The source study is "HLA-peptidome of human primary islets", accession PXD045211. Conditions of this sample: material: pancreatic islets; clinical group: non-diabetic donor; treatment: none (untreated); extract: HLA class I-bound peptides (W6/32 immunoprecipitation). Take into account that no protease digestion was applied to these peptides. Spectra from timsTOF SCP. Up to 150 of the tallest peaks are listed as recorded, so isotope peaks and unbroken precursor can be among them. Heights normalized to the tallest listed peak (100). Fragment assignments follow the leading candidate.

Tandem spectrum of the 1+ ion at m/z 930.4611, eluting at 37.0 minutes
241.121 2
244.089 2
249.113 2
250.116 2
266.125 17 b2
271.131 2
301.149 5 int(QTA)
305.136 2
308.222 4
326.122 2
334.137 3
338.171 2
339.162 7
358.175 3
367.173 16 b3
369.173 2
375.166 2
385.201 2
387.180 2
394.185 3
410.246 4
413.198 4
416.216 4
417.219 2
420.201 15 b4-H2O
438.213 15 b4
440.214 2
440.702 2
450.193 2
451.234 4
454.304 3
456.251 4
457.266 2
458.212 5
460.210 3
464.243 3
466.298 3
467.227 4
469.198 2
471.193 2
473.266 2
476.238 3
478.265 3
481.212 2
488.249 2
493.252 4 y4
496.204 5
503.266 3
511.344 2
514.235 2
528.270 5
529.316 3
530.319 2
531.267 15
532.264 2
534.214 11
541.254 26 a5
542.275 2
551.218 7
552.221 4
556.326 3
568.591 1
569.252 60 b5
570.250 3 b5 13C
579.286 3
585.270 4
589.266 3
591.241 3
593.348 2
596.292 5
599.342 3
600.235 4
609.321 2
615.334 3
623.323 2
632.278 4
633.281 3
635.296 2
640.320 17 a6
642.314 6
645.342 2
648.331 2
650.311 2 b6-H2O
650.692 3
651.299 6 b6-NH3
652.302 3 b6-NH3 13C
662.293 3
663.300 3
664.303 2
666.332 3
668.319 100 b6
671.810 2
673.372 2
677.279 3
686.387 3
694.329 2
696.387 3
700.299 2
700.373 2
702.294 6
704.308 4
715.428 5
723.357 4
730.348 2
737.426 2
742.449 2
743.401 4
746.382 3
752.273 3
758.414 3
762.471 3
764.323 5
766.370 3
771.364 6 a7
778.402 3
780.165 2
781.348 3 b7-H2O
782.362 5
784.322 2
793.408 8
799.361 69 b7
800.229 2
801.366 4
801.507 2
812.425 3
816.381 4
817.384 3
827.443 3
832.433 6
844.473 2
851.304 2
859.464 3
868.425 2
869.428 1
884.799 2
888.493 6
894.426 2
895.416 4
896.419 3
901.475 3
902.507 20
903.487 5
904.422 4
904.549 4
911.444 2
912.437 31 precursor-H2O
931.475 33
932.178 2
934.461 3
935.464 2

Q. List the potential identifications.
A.
1) HQTAMVMI (confidence 99%)

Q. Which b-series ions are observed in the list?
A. b2, b3, b4, b5, b6 and b7.

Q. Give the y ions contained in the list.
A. y4.

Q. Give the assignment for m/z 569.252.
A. The ion b5 gives the peak at m/z 569.252; it corresponds to the first 5 residues (HQTAM), charge 1+.